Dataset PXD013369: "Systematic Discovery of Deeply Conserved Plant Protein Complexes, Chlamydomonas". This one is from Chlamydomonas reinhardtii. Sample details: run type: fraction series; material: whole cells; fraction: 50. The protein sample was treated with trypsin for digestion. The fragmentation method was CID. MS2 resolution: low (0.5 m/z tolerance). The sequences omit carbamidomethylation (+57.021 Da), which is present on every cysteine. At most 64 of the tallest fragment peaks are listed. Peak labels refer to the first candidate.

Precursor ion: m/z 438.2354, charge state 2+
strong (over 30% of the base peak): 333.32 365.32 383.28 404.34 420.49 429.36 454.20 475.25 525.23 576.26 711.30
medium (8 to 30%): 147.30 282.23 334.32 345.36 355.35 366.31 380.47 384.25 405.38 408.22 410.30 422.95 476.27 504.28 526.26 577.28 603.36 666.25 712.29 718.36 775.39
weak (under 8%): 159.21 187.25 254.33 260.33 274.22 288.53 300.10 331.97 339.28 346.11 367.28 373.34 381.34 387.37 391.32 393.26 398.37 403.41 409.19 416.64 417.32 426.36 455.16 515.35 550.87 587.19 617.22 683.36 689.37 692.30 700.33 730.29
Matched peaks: y1+ 147.30, b2+ 187.25, b3-H2O+ 282.23, b3+ 300.10, y2+ 333.32, y6++ 345.36, b4-H2O+ 383.28, b4-H2O+ isotope 384.25, y3-NH3+ 387.37, y3+ 404.34, y3+ isotope 405.38, parent-H2O++ 429.36, y4+ 475.25, y4+ isotope 476.27, y5+ 576.26, y5+ isotope 577.28, y6+ 689.37
Potential peptides: {"EGLTAAWK": "confident"}
PTMs: none
Calculated monoisotopic mass: 874.4549 Da
Precursor mass error: +1.6 ppm
Intensity explained: 46%
From protein: Uncharacterized protein (CHLRE_01g047800v5, A8HN52)
Neutral mass: 874.456 Da
Order not fixed by the main ion series: E1-G2